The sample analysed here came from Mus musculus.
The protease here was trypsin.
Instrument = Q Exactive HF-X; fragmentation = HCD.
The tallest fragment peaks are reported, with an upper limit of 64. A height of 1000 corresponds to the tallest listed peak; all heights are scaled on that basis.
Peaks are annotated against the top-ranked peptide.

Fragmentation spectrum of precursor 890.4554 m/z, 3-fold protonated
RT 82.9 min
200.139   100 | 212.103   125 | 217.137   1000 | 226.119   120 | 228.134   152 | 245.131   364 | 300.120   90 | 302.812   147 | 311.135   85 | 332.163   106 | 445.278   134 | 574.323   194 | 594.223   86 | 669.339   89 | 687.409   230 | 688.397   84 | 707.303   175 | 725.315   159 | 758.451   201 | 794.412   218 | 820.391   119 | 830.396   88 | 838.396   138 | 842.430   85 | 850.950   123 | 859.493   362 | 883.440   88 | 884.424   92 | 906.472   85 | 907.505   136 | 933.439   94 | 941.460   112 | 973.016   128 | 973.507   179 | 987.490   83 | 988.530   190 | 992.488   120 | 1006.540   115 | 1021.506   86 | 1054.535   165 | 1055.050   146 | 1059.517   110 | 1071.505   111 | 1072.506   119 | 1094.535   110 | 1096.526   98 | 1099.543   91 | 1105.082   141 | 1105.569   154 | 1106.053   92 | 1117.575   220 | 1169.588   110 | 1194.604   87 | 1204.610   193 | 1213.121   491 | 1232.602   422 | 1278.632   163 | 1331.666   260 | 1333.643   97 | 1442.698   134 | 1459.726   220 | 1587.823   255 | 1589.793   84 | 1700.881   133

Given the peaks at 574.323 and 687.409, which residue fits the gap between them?
The spacing of 113.086 matches leucine or isoleucine (L/I), whose residue mass is 113.084.

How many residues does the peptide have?
Length: 23 residues.

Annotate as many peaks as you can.
445.278 y_4; 574.323 y_5 +E; 687.409 y_6 +L; 758.451 y_7 +A; 859.493 y_8 +T; 988.530 y_9 +E; 1117.575 y_10 +E; 1232.602 y_11 +D; 1331.666 y_12 +V; 1459.726 y_13 +Q; 1587.823 y_14 +K; 794.412 y_14^2; 1700.881 y_15 +I; 850.950 y_15^2; 907.505 y_16^2 +L; 973.016 y_17^2 +M; 1054.535 y_18^2 +Y; 1105.082 y_19^2 +T; 1169.588 y_20^2 +E; 1213.121 y_21^2 +S; 1278.632 y_22^2 +M; 245.131 b_2 +IM; 332.163 b_3 +S; 725.315 b_6 +ETY; 1099.543 y_10-H2O; 1442.698 y_13-NH3; 842.430 y_15-NH3^2; 1204.610 y_21-NH3^2; 707.303 b_6-H2O; 217.137 a_2; 200.139 internal-QV-CO; 228.134 internal-QV

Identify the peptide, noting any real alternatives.
IMSETYMLIKQVDEETALEQAVK
Confidence in the match: almost certain